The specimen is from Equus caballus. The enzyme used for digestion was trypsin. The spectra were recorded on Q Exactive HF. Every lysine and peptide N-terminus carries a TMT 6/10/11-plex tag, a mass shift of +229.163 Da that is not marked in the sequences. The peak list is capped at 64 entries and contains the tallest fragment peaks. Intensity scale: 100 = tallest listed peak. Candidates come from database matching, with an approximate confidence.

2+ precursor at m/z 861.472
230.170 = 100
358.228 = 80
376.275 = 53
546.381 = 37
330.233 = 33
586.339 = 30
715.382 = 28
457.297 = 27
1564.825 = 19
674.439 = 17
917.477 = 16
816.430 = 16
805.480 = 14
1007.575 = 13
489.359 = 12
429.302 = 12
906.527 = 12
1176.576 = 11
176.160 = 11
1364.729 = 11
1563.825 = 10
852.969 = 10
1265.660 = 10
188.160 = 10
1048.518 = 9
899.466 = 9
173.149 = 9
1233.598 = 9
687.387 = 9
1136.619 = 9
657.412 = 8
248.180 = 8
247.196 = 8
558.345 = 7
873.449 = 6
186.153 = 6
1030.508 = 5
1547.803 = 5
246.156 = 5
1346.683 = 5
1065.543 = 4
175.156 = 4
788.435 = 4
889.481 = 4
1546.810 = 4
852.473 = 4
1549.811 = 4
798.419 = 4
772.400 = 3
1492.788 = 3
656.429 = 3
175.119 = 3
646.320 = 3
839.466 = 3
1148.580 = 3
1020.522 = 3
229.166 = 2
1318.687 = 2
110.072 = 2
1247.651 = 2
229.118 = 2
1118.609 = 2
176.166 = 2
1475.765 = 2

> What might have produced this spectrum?
QVEETTMQGLK (99%)

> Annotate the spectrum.
- 229.118: int VE
- 230.170: cleaved tag
- 330.233: a1
- 358.228: b1
- 376.275: y1
- 429.302: a2
- 457.297: b2
- 489.359: y2
- 546.381: y3
- 558.345: a3
- 586.339: b3
- 656.429: y4-H2O
- 657.412: y4-NH3
- 674.439: y4
- 687.387: a4
- 715.382: b4
- 788.435: a5
- 798.419: b5-H2O
- 805.480: y5
- 816.430: b5
- 852.473: prec-H2O(2+)
- 852.969: prec-NH3(2+)
- 889.481: a6
- 899.466: b6-H2O
- 906.527: y6
- 917.477: b6
- 1007.575: y7
- 1020.522: a7
- 1030.508: b7-H2O
- 1048.518: b7
- 1118.609: y8-H2O
- 1136.619: y8
- 1148.580: a8
- 1176.576: b8
- 1233.598: b9
- 1247.651: y9-H2O
- 1265.660: y9
- 1318.687: a10
- 1346.683: b10
- 1364.729: y10

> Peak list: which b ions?
b1, b2, b3, b4, b5, b6, b7, b8, b9 and b10.

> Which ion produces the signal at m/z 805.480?
The ion observed at m/z 805.480 is y5. It represents the last 5 residues (MQGLK), charge 1+.

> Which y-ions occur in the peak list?
y1, y2, y3, y4, y5, y6, y7, y8, y9 and y10.